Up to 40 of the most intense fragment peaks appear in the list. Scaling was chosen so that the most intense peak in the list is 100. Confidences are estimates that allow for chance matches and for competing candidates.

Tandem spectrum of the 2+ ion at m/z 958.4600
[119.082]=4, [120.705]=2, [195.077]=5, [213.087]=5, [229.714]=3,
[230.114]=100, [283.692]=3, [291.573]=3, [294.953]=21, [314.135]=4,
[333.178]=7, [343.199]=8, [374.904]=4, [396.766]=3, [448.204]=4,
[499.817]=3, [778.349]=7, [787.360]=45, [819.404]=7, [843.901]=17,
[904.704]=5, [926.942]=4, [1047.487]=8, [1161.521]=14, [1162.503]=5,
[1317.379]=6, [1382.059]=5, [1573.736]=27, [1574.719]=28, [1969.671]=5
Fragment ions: 333.178: y3 +GEK; 448.204: y4 +D; 1047.487: y11; 1161.521: y12 +N; 1573.736: y16; 787.360: y16++; 843.901: y17++ +I; 230.114: b2 +TQ; 343.199: b3 +I; 778.349: y16-H2O++; 213.087: b2-NH3; 314.135: int(PDT)
Candidate peptides:
  TQIPDTVNGGNSGNLDGEK	90%
PTMs: none
Precursor error: +7.1 ppm
Taxon: Homo sapiens

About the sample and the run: Source species: Homo sapiens. The digesting enzyme was trypsin. Fragmentation used: HCD.